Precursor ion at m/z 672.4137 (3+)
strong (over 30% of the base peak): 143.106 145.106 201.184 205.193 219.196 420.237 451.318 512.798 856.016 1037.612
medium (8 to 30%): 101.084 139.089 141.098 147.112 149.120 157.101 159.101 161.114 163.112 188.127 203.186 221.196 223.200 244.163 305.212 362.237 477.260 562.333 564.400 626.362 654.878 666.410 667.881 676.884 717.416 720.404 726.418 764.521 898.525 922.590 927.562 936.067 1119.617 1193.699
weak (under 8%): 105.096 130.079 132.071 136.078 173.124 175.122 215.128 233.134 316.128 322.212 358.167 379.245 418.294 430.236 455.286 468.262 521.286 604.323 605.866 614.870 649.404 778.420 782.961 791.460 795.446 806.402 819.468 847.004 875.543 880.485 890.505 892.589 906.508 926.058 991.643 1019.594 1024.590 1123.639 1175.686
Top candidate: [iTRAQ8plex]-GDK[iTRAQ8plex]DVQTVIK[iTRAQ8plex] - 0.99
PTMs: an iTRAQ 8-plex tag on the N-terminus, an iTRAQ 8-plex tag on K3 and an iTRAQ 8-plex tag on K10; Error: +0.1 ppm; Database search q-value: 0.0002
Fragment annotation: 305.212: tag ion, 362.237: b1, 451.318: y1, 455.286: b3(2+), 477.260: b2, 512.798: b4(2+), 562.333: b5(2+), 564.400: y2, 626.362: b6(2+), 666.410: precursor-H2O(3+), 667.881: b7-H2O(2+), 676.884: b7(2+), 717.416: b8-H2O(2+), 726.418: b8(2+), 764.521: y4, 782.961: b9(2+), 875.543: y5-NH3, 991.643: y6, 1024.590: b4

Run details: The study's record names Lupinus albus and Lupinus mutabilis. The study asks how sugar starvation and asparagine feeding change the proteome of lupin embryonic axes, with a focus on lipid breakdown, peroxisomes and autophagy. Embryonic axes of white lupin and Andean lupin were isolated from imbibed seeds and cultured for 96 h in the dark on Heller medium with or without 60 mM sucrose, each with or without 35 mM asparagine. Proteins were compared by multiplexed iTRAQ labelling in three independent experiments. The sample: material: embryonic axes; time: 96 h in vitro culture; medium: Heller medium. Proteolysis was carried out with trypsin. Acquired on Q Exactive.